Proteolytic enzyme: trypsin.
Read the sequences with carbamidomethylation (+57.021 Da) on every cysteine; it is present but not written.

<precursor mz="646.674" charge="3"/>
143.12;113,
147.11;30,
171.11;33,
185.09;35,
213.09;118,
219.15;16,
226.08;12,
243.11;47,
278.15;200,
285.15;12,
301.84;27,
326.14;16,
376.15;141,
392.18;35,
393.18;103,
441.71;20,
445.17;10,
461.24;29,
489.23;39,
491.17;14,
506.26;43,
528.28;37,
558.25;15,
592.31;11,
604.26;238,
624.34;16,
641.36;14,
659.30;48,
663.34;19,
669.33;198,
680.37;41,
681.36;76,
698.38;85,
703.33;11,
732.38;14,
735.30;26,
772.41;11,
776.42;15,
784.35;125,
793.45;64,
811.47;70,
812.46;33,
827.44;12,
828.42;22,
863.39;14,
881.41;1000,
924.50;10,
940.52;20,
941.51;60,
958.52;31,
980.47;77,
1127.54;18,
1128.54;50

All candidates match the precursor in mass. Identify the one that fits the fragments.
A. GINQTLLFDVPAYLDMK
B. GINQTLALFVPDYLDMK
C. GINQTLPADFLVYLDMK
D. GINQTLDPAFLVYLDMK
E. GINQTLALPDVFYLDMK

B, GINQTLALFVPDYLDMK. Number of matched b and y ions: 8 for A, 15 for B, 8 for C, 8 for D and 11 for E.

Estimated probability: 99%
Labelled peaks:
143.12,a2
147.11,y1
171.11,b2
185.09,internal PD-CO
213.09,internal PD
243.11,internal NQ
278.15,y2
285.15,b3
376.15,y3-NH3
392.18,internal DYL
393.18,y3
489.23,y4-NH3
506.26,y4
604.26,internal PDYLD
669.33,y5
680.37,b7-H2O
681.36,b7-NH3
698.38,b7
735.30,internal PDYLDM
784.35,y6
793.45,b8-H2O
811.47,b8
827.44,y14++
863.39,y7-H2O
881.41,y7
940.52,b9-H2O
941.51,b9-NH3
958.52,b9
980.47,y8
1127.54,y9